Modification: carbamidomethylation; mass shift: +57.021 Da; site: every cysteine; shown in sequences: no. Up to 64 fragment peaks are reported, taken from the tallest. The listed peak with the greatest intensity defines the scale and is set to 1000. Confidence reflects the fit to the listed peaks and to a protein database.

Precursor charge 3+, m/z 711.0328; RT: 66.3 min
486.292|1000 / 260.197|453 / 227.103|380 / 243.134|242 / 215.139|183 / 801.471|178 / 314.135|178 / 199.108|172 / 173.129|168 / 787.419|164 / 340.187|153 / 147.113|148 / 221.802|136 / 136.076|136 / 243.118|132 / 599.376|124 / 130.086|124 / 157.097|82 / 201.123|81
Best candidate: LEGSAPTDMLDSLTTIPELK - 90%
Chemical formula: C92H155N21O34S
Calculated monoisotopic mass: 2130.0766 Da
Error: -0.0 ppm
Intensity explained: 85%
Bond coverage: 6 of 19
From protein: FERM domain containing kindlin 3 (FERMT3, A0A5F5PTW4)
Residues: 334-353
Measured neutral mass: 2130.077 Da
Residues whose order the peaks leave open: L1-E2, G3-L13, P17-E18
Assignments: 130.086: y1-NH3 | 147.113: y1 | 173.129: int. SL-CO | 199.108: int. PT | 201.123: int. SL | 215.139: a2 | 227.103: int. PE | 243.134: b2 | 260.197: y2 | 314.135: int. PTD | 340.187: int. IPE | 486.292: y4 | 599.376: y5 | 801.471: y7

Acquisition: Sample from Equus caballus. Sample conditions: material: synovial fluid; health: healthy; collection: post mortem, abattoir; extract: ProteoMiner low-abundance protein enrichment, on-bead tryptic digest. The peptides result from digestion with trypsin. The spectra were recorded on Q Exactive.